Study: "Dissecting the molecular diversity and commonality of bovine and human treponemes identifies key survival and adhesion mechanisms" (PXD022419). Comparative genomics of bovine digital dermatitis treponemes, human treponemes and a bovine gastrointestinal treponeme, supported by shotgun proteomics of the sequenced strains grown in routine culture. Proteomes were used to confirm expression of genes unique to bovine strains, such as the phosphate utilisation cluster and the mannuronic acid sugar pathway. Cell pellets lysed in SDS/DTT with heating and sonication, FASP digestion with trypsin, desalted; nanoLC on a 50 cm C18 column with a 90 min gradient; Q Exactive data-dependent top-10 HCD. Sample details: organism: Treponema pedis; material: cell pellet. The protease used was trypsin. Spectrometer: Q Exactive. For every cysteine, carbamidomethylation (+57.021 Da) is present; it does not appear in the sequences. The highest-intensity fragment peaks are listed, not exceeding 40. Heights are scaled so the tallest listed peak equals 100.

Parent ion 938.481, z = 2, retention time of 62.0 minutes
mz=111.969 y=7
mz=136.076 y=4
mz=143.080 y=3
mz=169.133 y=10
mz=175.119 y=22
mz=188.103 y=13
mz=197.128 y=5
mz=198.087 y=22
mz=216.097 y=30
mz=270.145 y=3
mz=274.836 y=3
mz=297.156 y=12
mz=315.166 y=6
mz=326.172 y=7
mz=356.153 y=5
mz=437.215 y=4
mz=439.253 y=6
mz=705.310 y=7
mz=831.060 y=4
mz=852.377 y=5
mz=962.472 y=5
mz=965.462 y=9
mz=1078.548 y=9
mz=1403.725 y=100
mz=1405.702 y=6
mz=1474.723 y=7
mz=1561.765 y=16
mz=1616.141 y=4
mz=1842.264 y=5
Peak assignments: 1403.725 y13, 216.097 b2, 175.119 y1, 198.087 b2-H2O, 1561.765 y15, 188.103 a2, 297.156 b3-H2O, 169.133 internal PV-CO, 965.462 y9, 1078.548 y10, 326.172 internal PVE, 705.310 y7, 315.166 b3, 439.253 internal PVEI, 852.377 y8, 197.128 internal PV
Proposed sequence: NTVSAPVEILFSGAEADR
Confidence in the match: 0.90
PTMs: none
Elemental formula: C81H130N22O29
Calculated mass: 1874.9374 Da